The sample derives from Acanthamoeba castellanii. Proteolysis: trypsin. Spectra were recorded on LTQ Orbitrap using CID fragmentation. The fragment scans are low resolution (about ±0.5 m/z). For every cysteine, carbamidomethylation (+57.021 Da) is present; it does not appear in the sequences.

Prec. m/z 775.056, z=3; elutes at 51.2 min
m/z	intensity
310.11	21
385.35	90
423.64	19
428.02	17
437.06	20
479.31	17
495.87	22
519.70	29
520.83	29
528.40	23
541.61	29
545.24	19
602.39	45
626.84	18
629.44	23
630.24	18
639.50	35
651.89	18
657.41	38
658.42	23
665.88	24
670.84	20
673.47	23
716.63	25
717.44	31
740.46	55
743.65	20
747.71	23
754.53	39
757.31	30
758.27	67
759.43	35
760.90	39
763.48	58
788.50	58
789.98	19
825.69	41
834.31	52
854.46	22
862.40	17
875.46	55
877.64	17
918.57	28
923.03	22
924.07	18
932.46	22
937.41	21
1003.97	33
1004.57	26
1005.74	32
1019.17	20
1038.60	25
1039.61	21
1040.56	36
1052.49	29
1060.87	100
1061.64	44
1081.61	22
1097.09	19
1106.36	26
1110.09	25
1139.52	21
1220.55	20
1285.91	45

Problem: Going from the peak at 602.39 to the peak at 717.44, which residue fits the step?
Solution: Taking the difference yields 115.05, in agreement with aspartate (D), residue mass 115.03.

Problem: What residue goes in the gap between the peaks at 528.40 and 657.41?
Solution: The gap amounts to 129.01; the matching residue is glutamate (E) at residue mass 129.04.

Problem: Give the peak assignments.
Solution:
545.24	y5
602.39	y6
717.44	y7
788.50	y8
875.46	y9
1038.60	y10
834.31	y17++
528.40	b5
657.41	b6
754.53	b7
1081.61	b11
541.61	b11++
1003.97	b20++
1060.87	b21++
629.44	a6

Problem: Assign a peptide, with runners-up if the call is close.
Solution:
- LLTAEEPGGNVGFYSADGDLLGK (near certain, 99%)

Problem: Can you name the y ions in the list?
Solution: y5, y6, y7, y8, y9, y10 and y17.

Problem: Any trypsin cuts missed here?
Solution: No missed sites.

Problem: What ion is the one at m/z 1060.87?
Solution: mz=1060.87; ion=b21++; description=the first 21 residues (LLTAEEPGGNVGFYSADGDLL), charge 2+

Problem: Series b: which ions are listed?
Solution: b5, b6, b7, b11, b20 and b21.